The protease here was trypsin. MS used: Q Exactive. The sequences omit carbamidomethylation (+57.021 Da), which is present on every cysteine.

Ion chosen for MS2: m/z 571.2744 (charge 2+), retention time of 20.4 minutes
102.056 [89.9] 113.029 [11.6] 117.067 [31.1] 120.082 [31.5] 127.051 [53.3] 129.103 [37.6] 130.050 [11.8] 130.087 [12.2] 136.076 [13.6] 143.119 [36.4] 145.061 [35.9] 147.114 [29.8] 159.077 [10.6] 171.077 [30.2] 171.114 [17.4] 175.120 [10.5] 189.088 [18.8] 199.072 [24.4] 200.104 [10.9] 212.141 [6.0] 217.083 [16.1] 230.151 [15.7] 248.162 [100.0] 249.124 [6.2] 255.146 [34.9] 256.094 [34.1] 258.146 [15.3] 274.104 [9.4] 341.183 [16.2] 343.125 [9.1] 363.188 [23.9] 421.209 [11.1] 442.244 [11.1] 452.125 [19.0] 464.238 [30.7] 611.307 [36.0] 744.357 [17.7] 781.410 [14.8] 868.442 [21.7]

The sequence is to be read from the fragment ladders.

Neutral mass 1140.534 Da (precursor m/z 571.2744, 2+).

y series, read from the C-terminus, beginning at water plus a proton (19.018):
y1 147.114: +128.096 = K
y2 248.162: +101.048 = T
y3 363.188: +115.026 = a mass that would fit D
y4 464.238: +101.050 = T
y5 611.307: +147.069 = F
y7 781.410: +170.103 = perhaps A + V, or G + L/I (order unknown)
y8 868.442: +87.032 = S
From the end of the y ladder to the whole peptide (MH+): 273.10 = perhaps C(+57.02) + L/I, or S + W (order unknown)

From the N-terminus, the b series, with one proton (1.007) as its origin:
b2 145.061: +144.054 = perhaps G + S (order unknown)
b3 274.104: +129.043 = E

The steps fix (144.054 Da)ES(170.103 Da)FT(115.026 Da)TK, where a mass stands for residues that they leave open.

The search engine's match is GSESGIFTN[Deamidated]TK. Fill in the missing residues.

- GS: calculated 144.053, observed 144.054
- GI: calculated 170.106, observed 170.103
- N[Deamidated]: calculated 115.027, observed 115.026
The whole peptide comes to 1140.530 Da, against 1140.534 measured.

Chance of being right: 99%
Ion assignments:
102.06	imm. E
117.07	a2
120.08	imm. F
127.05	b2-H2O
129.10	y1-H2O
130.09	y1-NH3
143.12	internal GI-CO
145.06	b2
147.11	y1
171.11	internal GI
189.09	internal SE-CO
199.07	internal SE-H2O
217.08	internal SE
230.15	y2-H2O
248.16	y2
249.12	internal FT
256.09	b3-H2O
258.15	internal SGI
274.10	b3
343.13	b4-H2O
363.19	y3
464.24	y4
611.31	y5
781.41	y7
868.44	y8